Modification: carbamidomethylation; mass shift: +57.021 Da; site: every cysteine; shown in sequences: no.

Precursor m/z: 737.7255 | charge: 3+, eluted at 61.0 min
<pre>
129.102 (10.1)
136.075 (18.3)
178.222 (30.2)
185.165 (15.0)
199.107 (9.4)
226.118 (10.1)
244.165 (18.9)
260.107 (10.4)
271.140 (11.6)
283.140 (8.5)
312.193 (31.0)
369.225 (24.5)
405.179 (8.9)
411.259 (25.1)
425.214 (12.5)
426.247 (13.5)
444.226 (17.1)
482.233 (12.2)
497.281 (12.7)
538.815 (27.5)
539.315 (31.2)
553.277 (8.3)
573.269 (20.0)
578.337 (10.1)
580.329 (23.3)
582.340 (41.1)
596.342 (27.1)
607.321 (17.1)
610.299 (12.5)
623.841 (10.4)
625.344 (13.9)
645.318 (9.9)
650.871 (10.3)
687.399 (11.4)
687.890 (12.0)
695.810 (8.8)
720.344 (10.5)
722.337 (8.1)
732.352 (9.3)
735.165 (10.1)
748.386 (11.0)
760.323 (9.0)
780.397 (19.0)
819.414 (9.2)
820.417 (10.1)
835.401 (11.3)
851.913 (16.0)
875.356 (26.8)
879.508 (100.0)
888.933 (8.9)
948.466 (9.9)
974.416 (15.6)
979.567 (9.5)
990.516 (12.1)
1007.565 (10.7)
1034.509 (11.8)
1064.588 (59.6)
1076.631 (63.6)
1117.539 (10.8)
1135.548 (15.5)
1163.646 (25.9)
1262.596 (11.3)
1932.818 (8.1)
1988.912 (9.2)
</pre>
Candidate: AAGAGPGAGPQQATPGALLQAGPPR
ID confidence: near certain
Other candidates: nothing close
Mods: none
Intensity explained: 31%
Backbone bonds with an ion: 13 of 24
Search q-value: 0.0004
Protein match: U5 small nuclear ribonucleoprotein 40 kDa protein (Snrnp40, Q6PE01)
Location: 28-52
Taxon: Mus musculus
Observed mass: 2210.155 Da
Specificity: one end was not made by the enzyme
Residues the ladder does not order: A1-A4, G5-P6, P10-Q11, Q12-A13, G16-L19, P23-R25
Peak labels: internal AGP (226.118), b4 (271.140), internal GPQ (283.140), y3 (369.225), b6 (425.214), y4 (426.247), b7 (482.233), y5 (497.281), y11++ (538.815), y11++ M+1 (539.315), b8 (553.277), y12-H2O++ (580.329), b9 (610.299), y6 (625.344), b11 (835.401), y10 (979.567), b13 (1034.509), y11 (1076.631), b14-H2O (1117.539), b14 (1135.548)

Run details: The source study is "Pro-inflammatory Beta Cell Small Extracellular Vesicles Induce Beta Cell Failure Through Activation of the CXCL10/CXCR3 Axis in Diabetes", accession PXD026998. The sample material stems from Mus musculus. Sample details: strain: MIN6; material: small extracellular vesicles from beta cells. The enzyme used for digestion was trypsin. MS/MS on Orbitrap Fusion Lumos, fragmentation by HCD.